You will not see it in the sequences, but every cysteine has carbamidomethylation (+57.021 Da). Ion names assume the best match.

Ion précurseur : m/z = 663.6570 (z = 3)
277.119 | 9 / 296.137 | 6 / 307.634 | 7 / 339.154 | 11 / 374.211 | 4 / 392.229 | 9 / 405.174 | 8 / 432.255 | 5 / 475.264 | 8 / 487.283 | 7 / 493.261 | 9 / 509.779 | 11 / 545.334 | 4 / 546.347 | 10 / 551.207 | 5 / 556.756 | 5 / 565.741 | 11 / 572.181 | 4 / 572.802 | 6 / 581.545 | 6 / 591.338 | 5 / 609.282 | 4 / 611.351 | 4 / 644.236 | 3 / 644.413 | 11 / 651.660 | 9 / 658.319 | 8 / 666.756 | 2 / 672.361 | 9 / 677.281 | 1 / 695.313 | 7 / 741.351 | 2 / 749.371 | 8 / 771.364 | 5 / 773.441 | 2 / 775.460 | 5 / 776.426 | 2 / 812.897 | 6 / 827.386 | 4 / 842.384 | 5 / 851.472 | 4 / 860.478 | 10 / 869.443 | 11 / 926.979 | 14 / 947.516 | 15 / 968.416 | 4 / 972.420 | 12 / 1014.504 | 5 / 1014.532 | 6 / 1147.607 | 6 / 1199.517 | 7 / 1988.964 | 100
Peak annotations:
432.26	y3 +REK
545.33	y4 +L
644.41	y5 +V
773.44	y6 +E
860.48	y7 +S
947.52	y8 +S
509.78	y9^2 +A
1147.61	y10 +E
812.90	y14^2
869.44	y15^2 +L
493.26	b4
695.31	b6 +DS
842.38	b7 +F
339.15	b6-18^2
1199.52	b11-17
1988.96	parent
Suggested sequence: HNLQDSFEASSEVLREK (0.99)
PTMs: none
Monoisotopic mass: 1987.9599 Da
Matched intensity: 49%
Bond coverage: 12 of 16
Precursor neutral mass: 1987.949 Da

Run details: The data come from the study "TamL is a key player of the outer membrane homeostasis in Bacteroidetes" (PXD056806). Species of origin: Flavobacterium johnsoniae. The sample: medium: CYE medium. Proteins were subjected to digestion with trypsin. Acquisition was done on timsTOF Pro.